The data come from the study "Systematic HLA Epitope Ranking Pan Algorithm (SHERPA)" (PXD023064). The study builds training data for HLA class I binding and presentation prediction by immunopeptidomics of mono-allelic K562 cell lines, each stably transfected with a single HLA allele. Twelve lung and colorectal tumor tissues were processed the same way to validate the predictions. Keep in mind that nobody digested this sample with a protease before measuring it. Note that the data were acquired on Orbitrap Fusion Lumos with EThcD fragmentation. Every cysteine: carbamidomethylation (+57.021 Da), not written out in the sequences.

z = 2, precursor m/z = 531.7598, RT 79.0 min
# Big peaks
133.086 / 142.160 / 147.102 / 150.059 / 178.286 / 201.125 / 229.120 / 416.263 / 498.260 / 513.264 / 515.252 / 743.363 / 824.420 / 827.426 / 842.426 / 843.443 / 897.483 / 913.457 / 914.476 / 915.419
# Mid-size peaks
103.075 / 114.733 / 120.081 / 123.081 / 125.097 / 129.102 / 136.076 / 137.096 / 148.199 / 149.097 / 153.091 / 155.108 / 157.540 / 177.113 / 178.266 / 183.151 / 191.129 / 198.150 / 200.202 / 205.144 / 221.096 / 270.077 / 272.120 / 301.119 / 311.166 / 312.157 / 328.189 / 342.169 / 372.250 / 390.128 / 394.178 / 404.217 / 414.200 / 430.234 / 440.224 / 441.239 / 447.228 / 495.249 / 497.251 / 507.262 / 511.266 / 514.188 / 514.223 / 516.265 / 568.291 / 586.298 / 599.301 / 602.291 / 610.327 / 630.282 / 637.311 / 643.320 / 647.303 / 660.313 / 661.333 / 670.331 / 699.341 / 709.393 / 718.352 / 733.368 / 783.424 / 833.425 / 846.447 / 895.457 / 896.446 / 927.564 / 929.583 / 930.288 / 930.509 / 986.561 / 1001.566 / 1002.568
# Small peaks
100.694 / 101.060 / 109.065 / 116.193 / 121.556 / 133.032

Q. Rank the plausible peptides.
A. DTIGQDLVAM
Reliability: almost certain
Other possibilities: nothing close

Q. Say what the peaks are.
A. y1+ (150.059); y2+ (221.096); y7+ (733.368); y8+ (846.447); z6+ (660.313); b5+ (515.252); b6+ (630.282); b7+ (743.363); b8+ (842.426); b9+ (913.457); c4+ (404.217); c6+ (647.303); c9+ (930.509); z7+H+ (718.352); b3-H2O+ (312.157); b8-H2O+ (824.420); b9-H2O+ (895.457); b9-NH3+ (896.446); int GQD (301.119); int DLV (328.189); int IGQD (414.200)